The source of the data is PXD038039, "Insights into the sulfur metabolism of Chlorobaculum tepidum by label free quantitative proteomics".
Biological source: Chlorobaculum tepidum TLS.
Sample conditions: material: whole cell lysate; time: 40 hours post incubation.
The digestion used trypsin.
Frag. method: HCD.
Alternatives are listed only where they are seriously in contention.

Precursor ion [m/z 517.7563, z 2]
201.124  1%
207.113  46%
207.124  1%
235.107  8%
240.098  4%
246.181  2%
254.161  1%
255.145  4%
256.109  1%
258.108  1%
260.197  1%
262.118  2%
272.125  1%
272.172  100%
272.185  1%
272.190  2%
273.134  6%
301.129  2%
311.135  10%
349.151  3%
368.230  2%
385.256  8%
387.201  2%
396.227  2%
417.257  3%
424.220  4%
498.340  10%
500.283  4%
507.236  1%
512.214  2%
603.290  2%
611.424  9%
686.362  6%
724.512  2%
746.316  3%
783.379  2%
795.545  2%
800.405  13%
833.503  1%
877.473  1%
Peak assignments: y2 +PR (272.172), y3 +D (387.201), y4 +L (500.283), y5 +W (686.362), y6 +N (800.405), b2 +SF (235.107), b3 +N (349.151), y2-18 (254.161), y2-17 (255.145), y6-17 (783.379), b6-17 (746.316), a2 (207.113), FN internal (262.118), NW-28 internal (273.134), NW internal (301.129)
Top hit: SFNWLDPR 0.99
PTMs: none
Chemical formula: C48H67N13O13
Calculated monoisotopic mass: 1033.4981 Da
Explained intensity: 73%
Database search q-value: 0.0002
Organism: Chlorobaculum tepidum
Observed mass: 1033.498 Da
Residues the ladder does not order: S1-F2, P7-R8